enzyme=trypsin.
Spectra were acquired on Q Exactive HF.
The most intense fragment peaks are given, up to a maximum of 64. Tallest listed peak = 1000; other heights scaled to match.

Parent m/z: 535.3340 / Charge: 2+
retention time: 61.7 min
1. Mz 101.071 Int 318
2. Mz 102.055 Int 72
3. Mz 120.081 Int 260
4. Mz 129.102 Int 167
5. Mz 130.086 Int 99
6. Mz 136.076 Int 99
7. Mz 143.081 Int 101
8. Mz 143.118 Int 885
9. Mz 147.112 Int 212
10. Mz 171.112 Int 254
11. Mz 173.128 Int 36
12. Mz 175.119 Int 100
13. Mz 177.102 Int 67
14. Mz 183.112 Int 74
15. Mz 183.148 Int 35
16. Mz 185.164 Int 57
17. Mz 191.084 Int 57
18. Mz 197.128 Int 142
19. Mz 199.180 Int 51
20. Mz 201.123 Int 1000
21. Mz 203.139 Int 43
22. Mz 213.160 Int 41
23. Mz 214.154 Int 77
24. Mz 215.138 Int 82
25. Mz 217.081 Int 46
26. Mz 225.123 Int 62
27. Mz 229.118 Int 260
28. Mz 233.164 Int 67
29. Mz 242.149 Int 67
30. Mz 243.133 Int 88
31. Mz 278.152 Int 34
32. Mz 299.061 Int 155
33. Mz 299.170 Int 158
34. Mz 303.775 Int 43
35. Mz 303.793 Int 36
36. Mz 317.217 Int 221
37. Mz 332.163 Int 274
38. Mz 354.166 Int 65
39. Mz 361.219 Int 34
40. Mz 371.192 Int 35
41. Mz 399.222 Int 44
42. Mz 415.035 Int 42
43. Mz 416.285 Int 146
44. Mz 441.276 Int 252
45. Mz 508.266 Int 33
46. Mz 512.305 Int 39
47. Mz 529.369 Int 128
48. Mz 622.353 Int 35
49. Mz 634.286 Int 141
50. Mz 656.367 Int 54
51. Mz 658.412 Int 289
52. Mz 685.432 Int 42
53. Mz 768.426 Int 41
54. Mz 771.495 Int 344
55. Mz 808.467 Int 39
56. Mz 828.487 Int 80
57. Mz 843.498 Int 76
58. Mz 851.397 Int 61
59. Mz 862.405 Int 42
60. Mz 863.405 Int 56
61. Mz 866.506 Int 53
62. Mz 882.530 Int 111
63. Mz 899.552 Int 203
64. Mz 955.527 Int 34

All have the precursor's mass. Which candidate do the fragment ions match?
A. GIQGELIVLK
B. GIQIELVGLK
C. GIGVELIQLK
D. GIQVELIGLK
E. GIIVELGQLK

Candidate B: GIQIELVGLK. Per candidate, the matched b and y ions number 5 for A, 9 for B, 3 for C, 6 for D and 4 for E.

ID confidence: very strong, 99%
Peaks accounted for:
ion	m/z
y(1)	147.112
y(3)	317.217
y(4)	416.285
y(5)	529.369
y(6)	658.412
y(7)	771.495
y(8)	899.552
b(2)	171.112
b(3)	299.170
y(1)-H2O	129.102
y(1)-NH3	130.086
y(8)-NH3	882.530
y(8)-H2O++	441.276
a(2)	143.118
internal QIE	371.192
internal ELVG	399.222
Q immonium	101.071
E immonium	102.055